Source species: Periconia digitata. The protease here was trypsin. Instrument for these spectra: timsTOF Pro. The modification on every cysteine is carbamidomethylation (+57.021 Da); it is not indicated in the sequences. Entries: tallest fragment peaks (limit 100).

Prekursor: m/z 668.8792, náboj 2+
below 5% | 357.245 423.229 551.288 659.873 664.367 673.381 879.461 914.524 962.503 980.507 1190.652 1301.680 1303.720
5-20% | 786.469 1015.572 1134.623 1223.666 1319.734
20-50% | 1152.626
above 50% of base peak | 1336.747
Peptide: LAHTQISQTPLK (near certain)
PTMs: none
Molecular formula: C59H101N17O18
Mass error: -5.4 ppm
Share of listed intensity explained: 90%
Measured neutral mass: 1335.744 Da
Peptide ends: one end was not made by the enzyme
Residues whose order the peaks leave open: S7-Q8, P10-L11
Fragment assignments: {"357.25": "y3", "673.38": "y6", "786.47": "y7", "914.52": "y8", "1015.57": "y9", "1152.63": "y10", "1223.67": "y11", "423.23": "b4", "551.29": "b5", "664.37": "b6", "879.46": "b8", "980.51": "b9", "1190.65": "b11", "1134.62": "y10-H2O", "962.50": "b9-H2O", "659.87": "precursor-H2O^2", "1336.75": "precursor"}